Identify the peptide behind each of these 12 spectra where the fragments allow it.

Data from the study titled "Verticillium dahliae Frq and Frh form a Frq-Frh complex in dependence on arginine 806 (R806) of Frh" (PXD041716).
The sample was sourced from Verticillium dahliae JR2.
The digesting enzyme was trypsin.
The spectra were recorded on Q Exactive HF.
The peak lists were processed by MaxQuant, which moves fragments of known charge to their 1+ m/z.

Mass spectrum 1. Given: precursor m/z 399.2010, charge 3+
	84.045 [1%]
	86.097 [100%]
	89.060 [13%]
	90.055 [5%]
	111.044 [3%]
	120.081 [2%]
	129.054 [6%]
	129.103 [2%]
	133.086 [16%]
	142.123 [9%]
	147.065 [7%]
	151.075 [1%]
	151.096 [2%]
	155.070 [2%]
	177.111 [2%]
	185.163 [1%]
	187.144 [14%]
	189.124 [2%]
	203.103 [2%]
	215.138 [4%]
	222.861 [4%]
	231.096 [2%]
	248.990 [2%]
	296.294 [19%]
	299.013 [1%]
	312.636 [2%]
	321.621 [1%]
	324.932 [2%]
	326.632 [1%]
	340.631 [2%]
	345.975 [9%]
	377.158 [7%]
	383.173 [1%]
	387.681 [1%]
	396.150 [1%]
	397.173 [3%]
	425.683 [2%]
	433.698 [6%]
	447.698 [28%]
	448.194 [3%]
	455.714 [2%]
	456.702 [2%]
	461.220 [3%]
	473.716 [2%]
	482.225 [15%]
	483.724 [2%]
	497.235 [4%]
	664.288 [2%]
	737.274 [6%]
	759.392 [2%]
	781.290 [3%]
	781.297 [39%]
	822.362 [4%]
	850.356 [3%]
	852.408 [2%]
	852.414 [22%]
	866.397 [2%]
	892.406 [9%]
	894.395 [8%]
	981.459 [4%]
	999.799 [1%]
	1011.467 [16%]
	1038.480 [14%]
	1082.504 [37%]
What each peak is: immonium E-H2O at 84.045, immonium L/I at 86.097, y1 at 90.055, a2 at 187.144, y2 at 189.124, b2 at 215.138, y9 at 852.414, a9 at 866.397, b9 at 894.395, y10 at 981.459, y11 at 1082.504
Leading candidate: ITEAGGVVELVA plus a calcium ion in place of two protons (+37.947 Da), site not determined (prob. 90%)

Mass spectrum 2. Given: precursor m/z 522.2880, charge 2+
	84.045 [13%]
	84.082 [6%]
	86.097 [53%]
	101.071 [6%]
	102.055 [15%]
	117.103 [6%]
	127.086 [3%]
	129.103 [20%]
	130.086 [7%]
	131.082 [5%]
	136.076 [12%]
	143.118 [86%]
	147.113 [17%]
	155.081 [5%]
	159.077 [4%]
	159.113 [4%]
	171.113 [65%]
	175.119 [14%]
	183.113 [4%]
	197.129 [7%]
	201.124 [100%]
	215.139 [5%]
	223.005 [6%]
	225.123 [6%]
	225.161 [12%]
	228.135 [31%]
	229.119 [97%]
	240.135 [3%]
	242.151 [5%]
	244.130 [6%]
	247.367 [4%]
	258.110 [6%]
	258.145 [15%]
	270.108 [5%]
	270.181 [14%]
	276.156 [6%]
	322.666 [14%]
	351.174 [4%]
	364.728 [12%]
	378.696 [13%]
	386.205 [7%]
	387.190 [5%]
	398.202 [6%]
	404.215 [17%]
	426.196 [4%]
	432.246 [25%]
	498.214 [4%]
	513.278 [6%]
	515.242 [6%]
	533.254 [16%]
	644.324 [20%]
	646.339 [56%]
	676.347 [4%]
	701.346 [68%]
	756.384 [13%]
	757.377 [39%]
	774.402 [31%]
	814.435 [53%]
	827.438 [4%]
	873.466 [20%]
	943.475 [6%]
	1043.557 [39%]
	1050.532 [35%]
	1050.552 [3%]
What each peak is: immonium E-H2O at 84.045, immonium K-NH3 at 84.082, immonium L/I at 86.097, immonium Q at 101.071, immonium E at 102.055, y1-H2O at 129.103, y1-NH3 at 130.086, a2 at 143.118, y1 at 147.113, b2 at 171.113, int. VQ at 228.135, int. QL at 242.151, int. Q(+0.98)Q at 258.110, y2-H2O at 258.145, b3 at 270.181, y2 at 276.156, y6-H2O²⁺ at 378.696, y3-H2O at 386.205, y3-NH3 at 387.190, y3 at 404.215, p-H2O²⁺ at 513.278, y4-H2O at 515.242, y4 at 533.254, y5 at 646.339, y6-H2O at 756.384, y6-NH3 at 757.377, y6 at 774.402, y7 at 873.466
Leading candidate: GLVQLQ(+0.98)QEK (prob. 99%)

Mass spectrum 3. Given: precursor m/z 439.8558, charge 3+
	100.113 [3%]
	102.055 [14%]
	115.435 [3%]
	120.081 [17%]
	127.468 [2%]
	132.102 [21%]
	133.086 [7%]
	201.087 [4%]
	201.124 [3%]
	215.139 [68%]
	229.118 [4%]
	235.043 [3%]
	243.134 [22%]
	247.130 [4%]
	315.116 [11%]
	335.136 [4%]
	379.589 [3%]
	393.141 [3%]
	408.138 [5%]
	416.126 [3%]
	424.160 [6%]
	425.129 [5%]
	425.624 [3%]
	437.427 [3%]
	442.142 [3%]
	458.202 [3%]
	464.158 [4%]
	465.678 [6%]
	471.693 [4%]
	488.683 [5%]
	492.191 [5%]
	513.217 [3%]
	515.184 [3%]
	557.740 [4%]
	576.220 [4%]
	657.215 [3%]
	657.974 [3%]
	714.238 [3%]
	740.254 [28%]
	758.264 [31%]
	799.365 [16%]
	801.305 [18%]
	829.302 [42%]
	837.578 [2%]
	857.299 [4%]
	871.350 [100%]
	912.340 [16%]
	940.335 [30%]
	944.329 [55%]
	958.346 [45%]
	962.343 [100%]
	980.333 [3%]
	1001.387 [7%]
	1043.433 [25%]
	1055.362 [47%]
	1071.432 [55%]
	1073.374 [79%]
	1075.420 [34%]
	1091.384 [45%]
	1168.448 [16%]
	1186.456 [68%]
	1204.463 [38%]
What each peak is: immonium E at 102.055, immonium F at 120.081, y1 at 132.102, int. AE at 201.087, a2 at 215.139, y2-H2O at 229.118, b2 at 243.134, y2 at 247.130, y6 at 657.215, y7-H2O at 740.254, y7 at 758.264, b8 at 871.350, y9-H2O at 944.329, y9 at 962.343, a10 at 1043.433, b10 at 1071.432, y10 at 1075.420, b11-H2O at 1168.448, b11 at 1186.456, y11 at 1204.463
Leading candidate: LELFGTGDAEDL, carrying a calcium ion in place of two protons (+37.947 Da) at an undetermined site (prob. 90%)

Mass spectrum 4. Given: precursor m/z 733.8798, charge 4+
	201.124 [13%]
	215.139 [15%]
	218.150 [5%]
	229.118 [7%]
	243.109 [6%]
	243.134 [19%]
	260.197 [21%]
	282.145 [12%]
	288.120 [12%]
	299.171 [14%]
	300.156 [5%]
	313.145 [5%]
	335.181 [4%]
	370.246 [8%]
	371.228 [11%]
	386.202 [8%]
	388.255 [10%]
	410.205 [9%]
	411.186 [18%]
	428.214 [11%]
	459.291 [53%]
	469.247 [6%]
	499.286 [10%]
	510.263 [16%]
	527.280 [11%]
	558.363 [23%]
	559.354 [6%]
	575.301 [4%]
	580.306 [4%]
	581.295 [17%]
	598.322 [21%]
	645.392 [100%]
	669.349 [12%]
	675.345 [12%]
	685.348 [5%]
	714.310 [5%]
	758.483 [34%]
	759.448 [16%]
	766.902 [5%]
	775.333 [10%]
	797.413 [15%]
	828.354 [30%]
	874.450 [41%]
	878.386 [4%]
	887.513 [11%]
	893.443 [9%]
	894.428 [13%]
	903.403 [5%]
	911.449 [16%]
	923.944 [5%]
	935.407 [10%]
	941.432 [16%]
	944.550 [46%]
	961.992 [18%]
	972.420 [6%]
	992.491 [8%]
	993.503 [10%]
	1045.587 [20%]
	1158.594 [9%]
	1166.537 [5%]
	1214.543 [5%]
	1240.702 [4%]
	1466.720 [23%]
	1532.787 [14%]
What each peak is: int. IS at 201.124, int. LE-CO at 215.139, int. EV at 229.118, int. QN at 243.109, int. LE at 243.134, y2 at 260.197, b3-NH3 at 282.145, int. TGE at 288.120, b3 at 299.171, int. GLE at 300.156, y3-H2O at 370.246, y3-NH3 at 371.228, int. SVAQ at 386.202, y3 at 388.255, b4-H2O at 410.205, b4-NH3 at 411.186, b4 at 428.214, y4 at 459.291, a5 at 499.286, b5-NH3 at 510.263, b5 at 527.280, y5 at 558.363, b6-H2O at 580.306, b6-NH3 at 581.295, b6 at 598.322, y6 at 645.392, b7 at 669.349, y7 at 758.483, y15²⁺ at 766.902, b8 at 797.413, y8 at 887.513, b9-H2O at 893.443, b9-NH3 at 894.428, b9 at 911.449, y9 at 944.550, y18²⁺ at 961.992, b10-NH3 at 993.503, y10 at 1045.587, y15 at 1532.787
Leading candidate: QGLEVAAQNVFDKPN(+0.98)GAFTGEISVAQLK (prob. 90%)

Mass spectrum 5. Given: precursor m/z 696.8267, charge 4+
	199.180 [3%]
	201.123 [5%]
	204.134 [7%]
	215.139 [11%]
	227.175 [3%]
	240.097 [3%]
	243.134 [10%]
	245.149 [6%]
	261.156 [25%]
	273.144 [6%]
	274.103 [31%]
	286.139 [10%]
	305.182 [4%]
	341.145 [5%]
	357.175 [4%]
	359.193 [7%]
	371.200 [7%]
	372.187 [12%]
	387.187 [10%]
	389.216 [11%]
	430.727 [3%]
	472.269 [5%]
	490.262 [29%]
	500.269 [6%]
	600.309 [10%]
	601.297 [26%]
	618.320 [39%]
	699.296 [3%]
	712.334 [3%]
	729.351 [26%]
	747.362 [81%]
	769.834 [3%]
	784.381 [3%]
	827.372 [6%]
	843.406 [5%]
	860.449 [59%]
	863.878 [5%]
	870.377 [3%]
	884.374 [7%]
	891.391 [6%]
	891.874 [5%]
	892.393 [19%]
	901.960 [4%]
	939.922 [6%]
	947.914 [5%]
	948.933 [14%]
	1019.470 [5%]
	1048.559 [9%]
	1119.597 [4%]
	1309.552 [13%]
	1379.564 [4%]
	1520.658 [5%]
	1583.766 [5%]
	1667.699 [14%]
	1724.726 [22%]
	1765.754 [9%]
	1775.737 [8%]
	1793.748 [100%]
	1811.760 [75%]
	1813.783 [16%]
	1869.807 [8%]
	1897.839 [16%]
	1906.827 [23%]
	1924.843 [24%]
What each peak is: int. LL-CO at 199.180, int. IS at 201.123, y2 at 204.134, int. TI at 215.139, int. LL at 227.175, int. LE at 243.134, y3 at 261.156, b3 at 274.103, int. GDL at 286.139, a4 at 359.193, y4-NH3 at 372.187, b4 at 387.187, y4 at 389.216, y8²⁺ at 430.727, y5 at 490.262, b5 at 500.269, y6-H2O at 600.309, y6-NH3 at 601.297, y6 at 618.320, y7-H2O at 729.351, y7 at 747.362, b9-H2O at 784.381, y8 at 860.449, b14 at 1309.552, b17-H2O at 1520.658, b18 at 1667.699, b19 at 1724.726, y18-NH3 at 1765.754, b20-H2O at 1793.748, b20 at 1811.760, y19 at 1869.807, b21-H2O at 1906.827, b21 at 1924.843
Leading candidate: TGDLLGSGTISGPDAGTEGSILEQTQGGK with a calcium ion in place of two protons (+37.947 Da); the site is not settled (prob. 90%)

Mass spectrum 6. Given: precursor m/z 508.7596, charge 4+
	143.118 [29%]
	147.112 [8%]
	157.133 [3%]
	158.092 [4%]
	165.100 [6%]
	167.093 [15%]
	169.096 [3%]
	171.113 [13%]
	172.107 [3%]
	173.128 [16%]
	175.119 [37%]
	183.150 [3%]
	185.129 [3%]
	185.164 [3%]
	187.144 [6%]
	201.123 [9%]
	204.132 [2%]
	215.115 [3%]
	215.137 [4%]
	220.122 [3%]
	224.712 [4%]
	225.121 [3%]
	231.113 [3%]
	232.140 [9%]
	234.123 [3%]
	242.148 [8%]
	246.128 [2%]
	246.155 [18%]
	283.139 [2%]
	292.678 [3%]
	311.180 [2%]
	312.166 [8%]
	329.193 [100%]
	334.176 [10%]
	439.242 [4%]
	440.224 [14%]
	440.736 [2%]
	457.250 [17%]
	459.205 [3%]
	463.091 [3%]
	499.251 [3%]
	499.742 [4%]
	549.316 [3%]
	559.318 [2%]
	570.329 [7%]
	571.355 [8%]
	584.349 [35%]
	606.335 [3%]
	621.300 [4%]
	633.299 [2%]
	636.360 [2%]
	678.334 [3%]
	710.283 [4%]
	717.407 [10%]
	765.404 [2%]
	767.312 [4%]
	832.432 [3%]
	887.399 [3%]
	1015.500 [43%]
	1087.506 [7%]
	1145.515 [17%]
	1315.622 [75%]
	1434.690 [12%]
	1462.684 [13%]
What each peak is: y1-NH3 at 158.092, y3²⁺ at 165.100, y1 at 175.119, y2-NH3 at 215.115, y2 at 232.140, int. IQ at 242.148, int. QPG at 283.139, y3-H2O at 311.180, y3-NH3 at 312.166, y3 at 329.193, y4-H2O at 439.242, y4-NH3 at 440.224, y4 at 457.250, y5 at 570.329, b5 at 606.335, y6 at 717.407, y7 at 832.432, b9 at 1087.506, b11 at 1315.622, a12 at 1434.690, b12 at 1462.684
Leading candidate: (+57.02)-AVIQHPSHC(+57.02)LDFLQPGR (prob. 50%) / AVIQH(+57.02)PSHC(+57.02)LDFLQPGR (prob. 10%) / AVIQHPSH(+57.02)C(+57.02)LDFLQPGR (prob. 10%)

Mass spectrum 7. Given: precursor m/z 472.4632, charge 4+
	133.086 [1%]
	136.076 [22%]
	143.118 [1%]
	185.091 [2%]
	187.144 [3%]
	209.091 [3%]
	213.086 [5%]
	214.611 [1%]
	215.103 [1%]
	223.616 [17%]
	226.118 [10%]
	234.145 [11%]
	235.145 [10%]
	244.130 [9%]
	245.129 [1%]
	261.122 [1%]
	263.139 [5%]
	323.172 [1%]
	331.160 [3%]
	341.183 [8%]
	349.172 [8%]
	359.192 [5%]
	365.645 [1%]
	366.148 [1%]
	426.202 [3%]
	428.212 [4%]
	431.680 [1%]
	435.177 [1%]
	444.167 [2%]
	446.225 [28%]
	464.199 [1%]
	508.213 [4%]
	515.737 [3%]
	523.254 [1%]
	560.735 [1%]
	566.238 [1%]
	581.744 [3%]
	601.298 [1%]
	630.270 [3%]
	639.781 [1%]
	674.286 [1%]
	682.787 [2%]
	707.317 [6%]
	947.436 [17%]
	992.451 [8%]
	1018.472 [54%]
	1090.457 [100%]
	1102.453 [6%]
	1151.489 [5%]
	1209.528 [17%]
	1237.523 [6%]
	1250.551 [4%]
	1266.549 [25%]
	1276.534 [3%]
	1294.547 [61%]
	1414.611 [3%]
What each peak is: immonium Y at 136.076, int. PD-CO at 185.091, int. PD at 213.086, y4-H2O²⁺ at 214.611, y4-NH3²⁺ at 215.103, y4²⁺ at 223.616, y2 at 234.145, a2 at 235.145, int. DK at 244.130, b2-H2O at 245.129, int. YP at 261.122, b2 at 263.139, y3-H2O at 331.160, int. PDK at 341.183, y3 at 349.172, b3 at 426.202, y4-H2O at 428.212, y4 at 446.225, b4 at 523.254, y10²⁺ at 560.735, y12-NH3²⁺ at 674.286, b9 at 1090.457, y10-H2O at 1102.453, a10 at 1209.528, b10 at 1237.523, a11 at 1266.549, b11-H2O at 1276.534, b11 at 1294.547
Leading candidate: YVYPPFGIDFGFPDKS and a calcium ion in place of two protons (+37.947 Da), position not fixed by the fragments (prob. 90%)

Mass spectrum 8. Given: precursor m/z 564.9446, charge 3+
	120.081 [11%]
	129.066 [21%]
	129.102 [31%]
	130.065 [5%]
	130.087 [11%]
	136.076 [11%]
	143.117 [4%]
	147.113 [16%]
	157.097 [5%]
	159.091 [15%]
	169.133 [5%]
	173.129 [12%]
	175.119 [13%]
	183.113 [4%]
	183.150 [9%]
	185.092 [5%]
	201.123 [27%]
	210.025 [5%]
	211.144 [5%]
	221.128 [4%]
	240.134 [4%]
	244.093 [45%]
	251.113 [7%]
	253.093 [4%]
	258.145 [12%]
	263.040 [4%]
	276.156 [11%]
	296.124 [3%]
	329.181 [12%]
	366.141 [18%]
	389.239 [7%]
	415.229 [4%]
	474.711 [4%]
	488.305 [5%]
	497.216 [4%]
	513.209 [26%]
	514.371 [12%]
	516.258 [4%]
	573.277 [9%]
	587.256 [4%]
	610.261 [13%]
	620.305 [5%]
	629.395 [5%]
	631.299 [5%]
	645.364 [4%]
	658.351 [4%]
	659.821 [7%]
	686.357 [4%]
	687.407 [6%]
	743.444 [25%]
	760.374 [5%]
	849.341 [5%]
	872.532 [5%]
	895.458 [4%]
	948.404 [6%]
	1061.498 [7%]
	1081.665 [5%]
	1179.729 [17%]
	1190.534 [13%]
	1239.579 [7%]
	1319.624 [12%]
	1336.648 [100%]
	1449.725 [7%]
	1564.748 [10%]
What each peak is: b2 at 129.066, y1-H2O at 129.102, y1-NH3 at 130.087, y1 at 147.113, int. PS-CO at 157.097, immonium W at 159.091, int. IP-CO at 183.150, int. PS at 185.092, int. IP at 211.144, b3 at 244.093, y2-H2O at 258.145, y2 at 276.156, y3 at 389.239, y4 at 488.305, y10²⁺ at 620.305, y11-H2O²⁺ at 659.821, y6 at 687.407, y10 at 1239.579, y11-NH3 at 1319.624, y11 at 1336.648, y12 at 1449.725, y13 at 1564.748
Leading candidate: GADIPSEQWAQVIEK + a sodium ion in place of a proton (+21.982 Da) (site open) (prob. 90%)

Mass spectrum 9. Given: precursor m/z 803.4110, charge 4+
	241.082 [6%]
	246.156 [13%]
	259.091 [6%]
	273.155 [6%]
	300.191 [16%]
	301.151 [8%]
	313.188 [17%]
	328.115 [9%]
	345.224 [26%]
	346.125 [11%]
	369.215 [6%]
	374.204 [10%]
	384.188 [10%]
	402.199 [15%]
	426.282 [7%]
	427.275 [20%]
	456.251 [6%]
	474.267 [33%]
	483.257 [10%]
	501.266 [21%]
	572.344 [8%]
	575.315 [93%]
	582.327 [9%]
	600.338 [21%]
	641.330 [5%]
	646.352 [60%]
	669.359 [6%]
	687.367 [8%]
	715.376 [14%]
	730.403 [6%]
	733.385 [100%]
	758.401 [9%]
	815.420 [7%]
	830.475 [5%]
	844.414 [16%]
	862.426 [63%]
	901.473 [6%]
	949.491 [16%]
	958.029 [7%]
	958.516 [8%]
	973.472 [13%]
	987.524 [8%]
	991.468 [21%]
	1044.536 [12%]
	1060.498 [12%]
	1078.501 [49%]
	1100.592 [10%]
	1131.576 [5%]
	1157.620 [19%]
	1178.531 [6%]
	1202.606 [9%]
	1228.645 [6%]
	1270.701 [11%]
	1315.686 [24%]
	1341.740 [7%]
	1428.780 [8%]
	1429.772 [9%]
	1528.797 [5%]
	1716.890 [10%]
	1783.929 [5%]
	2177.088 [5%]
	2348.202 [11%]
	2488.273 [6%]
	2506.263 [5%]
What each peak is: -
Leading candidate: unidentified

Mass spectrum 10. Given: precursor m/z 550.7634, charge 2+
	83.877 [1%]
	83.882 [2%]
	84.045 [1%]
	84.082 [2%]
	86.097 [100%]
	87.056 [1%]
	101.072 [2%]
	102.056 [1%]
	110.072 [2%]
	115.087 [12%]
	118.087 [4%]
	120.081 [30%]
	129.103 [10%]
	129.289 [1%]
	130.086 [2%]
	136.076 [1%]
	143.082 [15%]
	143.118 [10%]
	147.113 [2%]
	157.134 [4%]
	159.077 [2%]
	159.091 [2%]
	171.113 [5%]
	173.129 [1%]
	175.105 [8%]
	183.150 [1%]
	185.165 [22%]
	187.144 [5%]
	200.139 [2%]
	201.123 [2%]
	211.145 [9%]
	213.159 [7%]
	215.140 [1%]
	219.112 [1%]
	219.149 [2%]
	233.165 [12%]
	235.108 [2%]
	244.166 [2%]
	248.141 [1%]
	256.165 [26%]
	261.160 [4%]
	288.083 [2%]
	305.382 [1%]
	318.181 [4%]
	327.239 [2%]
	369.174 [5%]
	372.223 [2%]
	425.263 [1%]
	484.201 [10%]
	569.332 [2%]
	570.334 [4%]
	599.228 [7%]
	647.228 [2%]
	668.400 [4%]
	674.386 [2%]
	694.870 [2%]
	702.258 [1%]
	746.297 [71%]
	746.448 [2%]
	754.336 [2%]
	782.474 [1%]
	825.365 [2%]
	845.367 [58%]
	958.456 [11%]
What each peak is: immonium L/I at 86.097, a2 at 115.087, y1 at 118.087, immonium F at 120.081, b2 at 143.082, int. TG at 159.077, y2 at 175.105, int. IV-CO at 185.165, int. IV at 213.159, b3 at 256.165, y5 at 484.201, y6 at 599.228, y7 at 746.297, b7 at 754.336, b8 at 825.365, y8 at 845.367, y9 at 958.456
Leading candidate: AAIVFDDATGV with a sodium ion in place of a proton (+21.982 Da); the site is not settled (prob. 90%)

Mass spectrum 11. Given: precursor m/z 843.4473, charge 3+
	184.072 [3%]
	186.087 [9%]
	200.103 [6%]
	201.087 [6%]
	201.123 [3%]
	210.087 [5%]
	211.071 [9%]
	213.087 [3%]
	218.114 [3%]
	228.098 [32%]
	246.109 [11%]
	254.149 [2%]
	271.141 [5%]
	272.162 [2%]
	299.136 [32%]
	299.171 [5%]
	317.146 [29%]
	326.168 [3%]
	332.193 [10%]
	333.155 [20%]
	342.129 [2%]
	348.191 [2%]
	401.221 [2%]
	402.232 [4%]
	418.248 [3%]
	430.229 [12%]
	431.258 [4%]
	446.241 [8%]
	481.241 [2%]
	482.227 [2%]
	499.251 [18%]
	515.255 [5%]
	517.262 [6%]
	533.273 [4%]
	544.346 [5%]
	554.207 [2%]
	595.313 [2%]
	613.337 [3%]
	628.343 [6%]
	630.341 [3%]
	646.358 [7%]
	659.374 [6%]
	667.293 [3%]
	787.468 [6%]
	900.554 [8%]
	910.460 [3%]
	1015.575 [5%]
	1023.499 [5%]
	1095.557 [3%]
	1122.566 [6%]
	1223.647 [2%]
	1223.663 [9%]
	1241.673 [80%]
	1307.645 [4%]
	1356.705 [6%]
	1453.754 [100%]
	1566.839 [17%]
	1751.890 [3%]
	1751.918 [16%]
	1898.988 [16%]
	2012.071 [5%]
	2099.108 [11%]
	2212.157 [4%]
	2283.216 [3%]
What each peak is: int. GQ at 186.087, int. IS at 201.123, int. PD at 213.087, a2 at 218.114, b2-H2O at 228.098, b2 at 246.109, int. AIS-H2O at 254.149, int. AIS at 272.162, b3-H2O at 299.136, int. GQL at 299.171, b3 at 317.146, y3 at 332.193, int. FGQ at 333.155, int. DPE at 342.129, int. SLF at 348.191, a4 at 402.232, b4 at 430.229, y4 at 431.258, int. LFGQ at 446.241, b5-H2O at 499.251, b5 at 517.262, y5 at 544.346, int. PDPED at 554.207, b6 at 630.341, y6 at 659.374, int. PDPEDI at 667.293, y7 at 787.468, y8 at 900.554, y9 at 1015.575, y11-H2O at 1223.663, y11 at 1241.673, y12 at 1356.705, y13 at 1453.754, y14 at 1566.839, y16 at 1751.918, y17 at 1898.988, y18 at 2012.071, y19 at 2099.108, y21 at 2283.216
Leading candidate: (+57.02)-STAISLFGQLPDPEDIKDIVGQK (prob. 75%)

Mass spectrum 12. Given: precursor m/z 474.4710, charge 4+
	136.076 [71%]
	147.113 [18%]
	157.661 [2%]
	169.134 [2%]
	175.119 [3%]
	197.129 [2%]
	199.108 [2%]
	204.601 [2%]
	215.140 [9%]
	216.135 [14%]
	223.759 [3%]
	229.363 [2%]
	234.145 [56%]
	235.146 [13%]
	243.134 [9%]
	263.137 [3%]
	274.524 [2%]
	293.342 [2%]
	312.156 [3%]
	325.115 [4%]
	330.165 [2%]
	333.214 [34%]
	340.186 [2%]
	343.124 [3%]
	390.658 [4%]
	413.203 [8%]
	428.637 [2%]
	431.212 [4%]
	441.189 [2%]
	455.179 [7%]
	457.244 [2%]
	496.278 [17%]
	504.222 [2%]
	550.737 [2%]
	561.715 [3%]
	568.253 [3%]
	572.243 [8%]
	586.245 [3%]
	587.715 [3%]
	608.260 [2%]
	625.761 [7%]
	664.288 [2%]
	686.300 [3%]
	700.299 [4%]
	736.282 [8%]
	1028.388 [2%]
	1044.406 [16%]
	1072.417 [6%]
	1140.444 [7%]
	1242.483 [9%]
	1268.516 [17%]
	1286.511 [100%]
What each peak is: immonium Y at 136.076, y1 at 147.113, int. PV-CO at 169.134, int. PV at 197.129, int. TP at 199.108, a2 at 215.140, y2-H2O at 216.135, y2 at 234.145, b2 at 243.134, b3-H2O at 312.156, b3 at 330.165, y3 at 333.214, b4-H2O at 413.203, b4 at 431.212, y4 at 496.278, y10-H2O²⁺ at 625.761, b9 at 1072.417, b11 at 1286.511
Leading candidate: LESTPVDEYVDLYVSK with a calcium ion in place of two protons (+37.947 Da); the site is not settled (prob. 90%)